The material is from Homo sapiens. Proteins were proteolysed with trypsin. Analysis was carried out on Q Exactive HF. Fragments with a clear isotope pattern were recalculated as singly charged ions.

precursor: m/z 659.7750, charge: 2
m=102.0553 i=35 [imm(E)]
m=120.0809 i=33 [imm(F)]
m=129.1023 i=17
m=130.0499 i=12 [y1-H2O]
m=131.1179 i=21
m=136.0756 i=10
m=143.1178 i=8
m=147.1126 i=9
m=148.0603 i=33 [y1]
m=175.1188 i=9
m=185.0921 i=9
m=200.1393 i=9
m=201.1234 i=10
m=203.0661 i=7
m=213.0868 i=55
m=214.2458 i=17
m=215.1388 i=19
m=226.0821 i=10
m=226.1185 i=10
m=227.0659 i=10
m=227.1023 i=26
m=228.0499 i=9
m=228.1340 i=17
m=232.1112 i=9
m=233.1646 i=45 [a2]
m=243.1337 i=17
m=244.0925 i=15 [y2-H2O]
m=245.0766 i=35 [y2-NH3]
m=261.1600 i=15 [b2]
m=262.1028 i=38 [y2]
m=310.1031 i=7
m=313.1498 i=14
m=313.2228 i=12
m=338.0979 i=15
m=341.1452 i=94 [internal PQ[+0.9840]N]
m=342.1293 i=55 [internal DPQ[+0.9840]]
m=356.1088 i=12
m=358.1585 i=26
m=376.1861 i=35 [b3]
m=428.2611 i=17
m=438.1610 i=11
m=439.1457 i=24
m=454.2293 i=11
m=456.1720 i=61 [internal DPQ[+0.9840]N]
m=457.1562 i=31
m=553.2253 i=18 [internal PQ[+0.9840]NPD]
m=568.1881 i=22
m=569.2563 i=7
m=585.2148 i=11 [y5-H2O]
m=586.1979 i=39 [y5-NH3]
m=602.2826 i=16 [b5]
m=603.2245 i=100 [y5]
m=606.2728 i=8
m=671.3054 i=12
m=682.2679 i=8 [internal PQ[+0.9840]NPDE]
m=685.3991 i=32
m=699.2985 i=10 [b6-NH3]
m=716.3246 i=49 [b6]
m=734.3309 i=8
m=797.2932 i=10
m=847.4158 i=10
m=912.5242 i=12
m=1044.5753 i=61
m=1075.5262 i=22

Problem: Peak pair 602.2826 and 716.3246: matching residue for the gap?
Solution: Subtraction gives 114.0420, which matches the residue mass of asparagine (N) (114.0429).

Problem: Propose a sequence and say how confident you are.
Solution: IFDPQ[+0.9840]NPDENE
Probability: 0.85
Other possibilities: IFDPQN[+0.9840]PDENE (prob. 0.10)
The site of the modification is ambiguous.

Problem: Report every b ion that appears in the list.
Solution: b2, b3, b5 and b6.